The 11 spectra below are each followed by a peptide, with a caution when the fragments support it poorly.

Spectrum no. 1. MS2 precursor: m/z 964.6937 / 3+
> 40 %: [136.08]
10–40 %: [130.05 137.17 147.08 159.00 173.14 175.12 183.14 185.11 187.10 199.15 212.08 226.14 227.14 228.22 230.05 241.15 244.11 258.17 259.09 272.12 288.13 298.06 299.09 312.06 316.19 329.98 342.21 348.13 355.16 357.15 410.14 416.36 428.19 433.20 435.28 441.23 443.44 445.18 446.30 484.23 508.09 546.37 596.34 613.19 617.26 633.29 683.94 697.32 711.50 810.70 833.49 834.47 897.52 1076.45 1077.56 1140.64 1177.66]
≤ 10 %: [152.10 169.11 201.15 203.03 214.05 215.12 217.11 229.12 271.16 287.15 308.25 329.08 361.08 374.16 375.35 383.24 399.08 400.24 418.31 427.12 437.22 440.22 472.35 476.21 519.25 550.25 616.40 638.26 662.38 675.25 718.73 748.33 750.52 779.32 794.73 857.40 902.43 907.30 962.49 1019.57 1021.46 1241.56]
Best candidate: not identified
Measured neutral mass: 2891.059 Da

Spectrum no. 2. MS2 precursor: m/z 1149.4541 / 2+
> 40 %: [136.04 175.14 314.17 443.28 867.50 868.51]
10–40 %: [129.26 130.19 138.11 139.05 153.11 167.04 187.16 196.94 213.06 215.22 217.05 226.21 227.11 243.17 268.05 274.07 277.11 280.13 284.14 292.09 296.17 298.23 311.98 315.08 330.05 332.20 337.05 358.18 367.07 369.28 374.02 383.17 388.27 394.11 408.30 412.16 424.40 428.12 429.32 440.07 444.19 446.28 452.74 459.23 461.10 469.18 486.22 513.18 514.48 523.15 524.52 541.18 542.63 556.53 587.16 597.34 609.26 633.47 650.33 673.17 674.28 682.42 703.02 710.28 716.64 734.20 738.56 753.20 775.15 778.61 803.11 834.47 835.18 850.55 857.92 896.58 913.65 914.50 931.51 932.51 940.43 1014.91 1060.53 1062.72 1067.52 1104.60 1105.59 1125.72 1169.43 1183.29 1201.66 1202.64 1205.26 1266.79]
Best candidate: no peptide assigned
Measured neutral mass: 2296.894 Da

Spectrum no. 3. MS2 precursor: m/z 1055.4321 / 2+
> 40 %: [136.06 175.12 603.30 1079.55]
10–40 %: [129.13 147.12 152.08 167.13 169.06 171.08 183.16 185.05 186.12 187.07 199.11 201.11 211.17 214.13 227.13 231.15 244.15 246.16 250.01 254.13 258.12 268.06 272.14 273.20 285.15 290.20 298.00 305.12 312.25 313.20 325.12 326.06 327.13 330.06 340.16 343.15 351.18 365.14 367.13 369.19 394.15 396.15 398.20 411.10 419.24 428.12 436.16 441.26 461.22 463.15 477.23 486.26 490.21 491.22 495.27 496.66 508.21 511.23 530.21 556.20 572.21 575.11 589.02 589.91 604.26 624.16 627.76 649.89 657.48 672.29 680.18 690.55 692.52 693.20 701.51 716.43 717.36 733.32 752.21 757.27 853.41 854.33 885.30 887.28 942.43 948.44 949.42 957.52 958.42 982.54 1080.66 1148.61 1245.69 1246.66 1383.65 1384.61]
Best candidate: [-17.0265]-QVNS[+79.9663]TSSPS[+79.9663]PEHLLAEDR (tentative, 45%) or [-17.0265]-QVNSTSS[+79.9663]PS[+79.9663]PEHLLAEDR (speculative, 20%) or [-17.0265]-QVNST[+79.9663]SSPS[+79.9663]PEHLLAEDR (speculative, 15%) or [-17.0265]-QVNSTS[+79.9663]SPS[+79.9663]PEHLLAEDR (speculative, 15%)
Localization is not certain.
Protein match: Uracil phosphoribosyltransferase homolog (Uprt, B1AVZ0); Protein's organism: Mus musculus; Measured neutral mass: 2108.850 Da
Fragment matches (top candidate): 175.12 = y1, 290.20 = y2, 419.24 = y3, 490.21 = y4, 603.30 = y5, 716.43 = y6, 853.41 = y7, 982.54 = y8, 1079.55 = y9, 672.29 = y11++, 211.17 = b2, 325.12 = b3, 680.18 = b6, 272.14 = y2-H2O, 1148.61 = y10-H3PO4, 1245.69 = y11-H3PO4, 394.15 = b4-H3PO4, 495.27 = b5-H3PO4, 183.16 = a2, 604.26 = y5 isotope, 717.36 = y6 isotope, 854.33 = y7 isotope, 1080.66 = y9 isotope

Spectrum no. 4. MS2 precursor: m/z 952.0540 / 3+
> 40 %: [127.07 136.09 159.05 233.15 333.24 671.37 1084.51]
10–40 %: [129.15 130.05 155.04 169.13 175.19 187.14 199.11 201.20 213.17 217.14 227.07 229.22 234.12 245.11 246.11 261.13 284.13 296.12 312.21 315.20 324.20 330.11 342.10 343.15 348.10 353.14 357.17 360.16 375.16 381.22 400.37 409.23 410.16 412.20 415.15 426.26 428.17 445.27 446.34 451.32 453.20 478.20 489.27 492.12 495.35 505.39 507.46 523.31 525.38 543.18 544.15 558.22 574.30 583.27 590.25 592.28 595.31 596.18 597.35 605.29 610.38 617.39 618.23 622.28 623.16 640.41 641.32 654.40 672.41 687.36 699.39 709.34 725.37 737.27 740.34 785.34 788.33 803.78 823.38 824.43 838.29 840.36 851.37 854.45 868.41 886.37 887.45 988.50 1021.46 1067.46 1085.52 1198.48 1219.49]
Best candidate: unassigned
Measured neutral mass: 2853.140 Da

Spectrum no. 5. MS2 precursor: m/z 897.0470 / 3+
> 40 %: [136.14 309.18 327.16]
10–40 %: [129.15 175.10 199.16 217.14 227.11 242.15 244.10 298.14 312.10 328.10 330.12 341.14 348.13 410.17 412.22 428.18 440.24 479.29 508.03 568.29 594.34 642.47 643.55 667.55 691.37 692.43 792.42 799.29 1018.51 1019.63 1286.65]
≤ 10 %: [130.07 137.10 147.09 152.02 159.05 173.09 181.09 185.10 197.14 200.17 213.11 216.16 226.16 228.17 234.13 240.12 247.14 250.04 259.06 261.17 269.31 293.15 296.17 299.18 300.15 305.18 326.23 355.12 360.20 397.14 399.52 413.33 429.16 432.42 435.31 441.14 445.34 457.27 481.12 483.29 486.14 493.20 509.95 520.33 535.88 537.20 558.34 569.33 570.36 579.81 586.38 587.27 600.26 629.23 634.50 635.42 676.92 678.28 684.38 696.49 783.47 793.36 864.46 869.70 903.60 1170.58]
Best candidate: no confident match
Measured neutral mass: 2688.119 Da

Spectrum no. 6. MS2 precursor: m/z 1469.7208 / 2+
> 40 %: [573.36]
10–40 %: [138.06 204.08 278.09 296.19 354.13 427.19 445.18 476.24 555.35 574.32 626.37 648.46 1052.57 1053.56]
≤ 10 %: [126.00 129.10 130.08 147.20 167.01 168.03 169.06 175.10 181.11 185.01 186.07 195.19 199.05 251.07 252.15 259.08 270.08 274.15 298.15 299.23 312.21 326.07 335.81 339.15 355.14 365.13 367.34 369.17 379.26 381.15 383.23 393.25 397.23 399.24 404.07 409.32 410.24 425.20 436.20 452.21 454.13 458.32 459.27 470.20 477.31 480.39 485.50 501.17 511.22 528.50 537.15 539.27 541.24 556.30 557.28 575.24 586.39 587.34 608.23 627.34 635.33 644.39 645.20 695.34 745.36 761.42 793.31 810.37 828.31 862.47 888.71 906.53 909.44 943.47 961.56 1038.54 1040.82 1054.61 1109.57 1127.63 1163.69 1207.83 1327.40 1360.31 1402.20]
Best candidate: [-17.0265]-QELANSSDVTLPDRPLS[+79.9663]PPLTAPPTMK (good, 95%)
Protein match: Rap1 GTPase-activating protein 2 (Rap1gap2, Q5SVL6); Protein's organism: Mus musculus; Measured neutral mass: 2937.427 Da
Fragment matches: 147.20 = y1, 278.09 = y2, 379.26 = y3, 476.24 = y4, 573.36 = y5, 644.39 = y6, 745.36 = y7, 1052.57 = y10, 354.13 = b3, 425.20 = b4, 539.27 = b5, 828.31 = b8, 129.10 = y1-H2O, 458.32 = y4-H2O, 555.35 = y5-H2O, 608.23 = b6-H2O, 695.34 = b7-H2O, 810.37 = b8-H2O, 909.44 = b9-H2O, 326.07 = a3, 397.23 = a4, 511.22 = a5, 626.37 = b6 or y6-H2O, 355.14 = b3 isotope, 477.31 = y4 isotope, 574.32 = y5 isotope, 645.20 = y6 isotope, 1053.56 = y10 isotope

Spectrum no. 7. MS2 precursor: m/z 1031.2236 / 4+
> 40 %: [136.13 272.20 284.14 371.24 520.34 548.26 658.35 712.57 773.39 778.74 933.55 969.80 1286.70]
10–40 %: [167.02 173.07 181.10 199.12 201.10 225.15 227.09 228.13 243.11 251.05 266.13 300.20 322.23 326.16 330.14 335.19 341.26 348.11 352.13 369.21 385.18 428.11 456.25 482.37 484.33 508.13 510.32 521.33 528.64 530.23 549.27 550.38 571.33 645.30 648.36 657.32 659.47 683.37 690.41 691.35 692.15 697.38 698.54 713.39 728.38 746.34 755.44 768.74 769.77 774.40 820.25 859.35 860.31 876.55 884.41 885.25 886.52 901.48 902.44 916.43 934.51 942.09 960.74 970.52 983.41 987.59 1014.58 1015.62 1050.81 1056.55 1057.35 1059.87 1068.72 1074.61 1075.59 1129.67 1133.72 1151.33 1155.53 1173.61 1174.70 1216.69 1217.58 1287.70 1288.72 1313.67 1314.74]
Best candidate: [-17.0265]-QSPDHPTLGASVLHITENGPTEVDYS[+79.9663]PSDIQDSSLSHK (fair, 70%) or [-17.0265]-QSPDHPTLGASVLHIT[+79.9663]ENGPTEVDYSPSDIQDSSLSHK (speculative, 15%) or [-17.0265]-QSPDHPTLGASVLHITENGPT[+79.9663]EVDYSPSDIQDSSLSHK (speculative, 5%)
Localization is not certain.
Protein match: Microtubule-associated protein 1B (Map1b, P14873); Protein's organism: Mus musculus; Measured neutral mass: 4120.865 Da
Fragment matches (top candidate): 284.14 = y2, 371.24 = y3, 484.33 = y4, 571.33 = y5, 658.35 = y6, 773.39 = y7, 901.48 = y8, 1014.58 = y9, 1216.69 = y11, 1313.67 = y12, 657.32 = y12++, 199.12 = b2, 548.26 = b5, 645.30 = b6, 746.34 = b7, 859.35 = b8, 916.43 = b9, 987.59 = b10, 1173.61 = b12, 1286.70 = b13, 712.57 = b14++, 1068.72 = b21++, 755.44 = y7-H2O, 181.10 = b2-H2O, 530.23 = b5-H2O, 728.38 = b7-H2O, 1056.55 = b11-H2O, 884.41 = y8-NH3 or b17++, 969.80 = b19++ or b27+++, 1129.67 = y10 or y21-H3PO4++, 136.13 = Imm-Y, 549.27 = b5 isotope, 659.47 = y6 isotope, 774.40 = y7 isotope, 860.31 = b8 isotope, 902.44 = y8 isotope, 1015.62 = y9 isotope, 1174.70 = b12 isotope, 1217.58 = y11 isotope, 1287.70 = b13 isotope, 1314.74 = y12 isotope

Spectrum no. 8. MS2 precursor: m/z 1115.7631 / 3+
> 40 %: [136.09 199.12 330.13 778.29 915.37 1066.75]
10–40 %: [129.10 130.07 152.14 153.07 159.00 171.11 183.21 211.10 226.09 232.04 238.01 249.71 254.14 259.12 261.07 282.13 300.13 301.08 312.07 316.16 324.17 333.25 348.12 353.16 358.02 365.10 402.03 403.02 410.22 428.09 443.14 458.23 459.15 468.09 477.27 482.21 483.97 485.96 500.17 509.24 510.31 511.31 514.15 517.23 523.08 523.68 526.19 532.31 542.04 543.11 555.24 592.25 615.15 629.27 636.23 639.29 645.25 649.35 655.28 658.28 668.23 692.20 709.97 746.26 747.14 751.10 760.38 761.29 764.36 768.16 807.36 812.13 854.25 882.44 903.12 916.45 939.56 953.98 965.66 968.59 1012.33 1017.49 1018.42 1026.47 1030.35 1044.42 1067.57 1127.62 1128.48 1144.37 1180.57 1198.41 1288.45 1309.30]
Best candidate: no reliable match
Measured neutral mass: 3344.267 Da

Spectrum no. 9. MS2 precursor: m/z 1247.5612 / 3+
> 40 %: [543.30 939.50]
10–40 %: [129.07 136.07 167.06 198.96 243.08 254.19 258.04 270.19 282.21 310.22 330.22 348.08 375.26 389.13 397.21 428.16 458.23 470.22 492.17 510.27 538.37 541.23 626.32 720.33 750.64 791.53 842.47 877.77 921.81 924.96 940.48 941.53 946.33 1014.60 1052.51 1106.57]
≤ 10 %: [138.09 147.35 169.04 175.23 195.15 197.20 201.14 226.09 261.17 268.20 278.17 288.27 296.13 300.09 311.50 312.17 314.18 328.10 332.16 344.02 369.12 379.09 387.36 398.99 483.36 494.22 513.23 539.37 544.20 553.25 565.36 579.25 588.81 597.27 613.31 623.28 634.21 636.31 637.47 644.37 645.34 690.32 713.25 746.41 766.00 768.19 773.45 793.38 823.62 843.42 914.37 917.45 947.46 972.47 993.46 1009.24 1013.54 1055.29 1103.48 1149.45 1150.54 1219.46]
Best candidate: no peptide assigned
Measured neutral mass: 3739.662 Da

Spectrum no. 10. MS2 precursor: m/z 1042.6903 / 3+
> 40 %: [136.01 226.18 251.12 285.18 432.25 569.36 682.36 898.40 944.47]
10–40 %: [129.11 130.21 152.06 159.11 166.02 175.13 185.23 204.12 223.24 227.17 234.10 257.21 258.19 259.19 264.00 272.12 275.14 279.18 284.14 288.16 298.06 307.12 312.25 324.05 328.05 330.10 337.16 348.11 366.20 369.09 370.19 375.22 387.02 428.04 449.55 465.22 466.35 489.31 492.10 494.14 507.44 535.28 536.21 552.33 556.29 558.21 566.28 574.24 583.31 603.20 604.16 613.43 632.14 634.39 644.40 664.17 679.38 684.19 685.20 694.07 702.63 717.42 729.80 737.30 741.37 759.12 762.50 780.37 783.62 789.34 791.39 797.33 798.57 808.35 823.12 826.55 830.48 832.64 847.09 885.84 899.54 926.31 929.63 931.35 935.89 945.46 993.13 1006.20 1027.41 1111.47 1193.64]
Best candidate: unknown
Measured neutral mass: 3125.049 Da

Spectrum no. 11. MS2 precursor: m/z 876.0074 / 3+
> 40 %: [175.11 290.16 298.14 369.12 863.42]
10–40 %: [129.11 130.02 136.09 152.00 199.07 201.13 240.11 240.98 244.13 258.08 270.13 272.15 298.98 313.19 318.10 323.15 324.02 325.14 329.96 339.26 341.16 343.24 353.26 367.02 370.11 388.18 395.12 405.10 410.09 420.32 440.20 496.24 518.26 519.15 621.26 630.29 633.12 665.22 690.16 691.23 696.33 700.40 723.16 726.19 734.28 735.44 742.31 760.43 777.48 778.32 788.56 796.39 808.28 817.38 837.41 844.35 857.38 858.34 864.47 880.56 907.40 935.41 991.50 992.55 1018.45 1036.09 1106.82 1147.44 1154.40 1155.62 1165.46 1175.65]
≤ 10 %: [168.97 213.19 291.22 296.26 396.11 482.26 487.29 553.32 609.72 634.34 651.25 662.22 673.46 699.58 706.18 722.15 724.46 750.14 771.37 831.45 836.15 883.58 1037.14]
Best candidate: [-18.0106]-EGEAAGGDHETESTS[+79.9663]DKETDIDDR (tentative, 40%) or [-18.0106]-EGEAAGGDHET[+79.9663]ESTSDKETDIDDR (speculative, 20%) or [-18.0106]-EGEAAGGDHETEST[+79.9663]SDKETDIDDR (speculative, 20%) or [-18.0106]-EGEAAGGDHETES[+79.9663]TSDKETDIDDR (speculative, 15%)
Localization is not certain.
Protein match: Phosphatidate cytidylyltransferase 1 (Cds1, P98191); Protein's organism: Mus musculus; Measured neutral mass: 2625.000 Da
Fragment matches (top candidate): 175.11 = y1, 290.16 = y2, 405.10 = y3, 518.26 = y4, 734.28 = y6, 863.42 = y7, 991.50 = y8, 168.97 = b2, 298.14 = b3, 369.12 = b4, 440.20 = b5, 935.41 = b10, 1165.46 = b12, 272.15 = y2-H2O, 388.18 = y3-NH3, 651.25 = b8-H2O, 1147.44 = b12-H2O, 270.13 = a3, 341.16 = a4, 778.32 = a9, 370.11 = b4 isotope, 519.15 = y4 isotope, 735.44 = y6 isotope, 864.47 = y7 isotope, 992.55 = y8 isotope

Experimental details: Origin (species): Mus musculus. What were the spectra measured on? Orbitrap Fusion Lumos. Expect fragment mass errors of up to 0.5 m/z.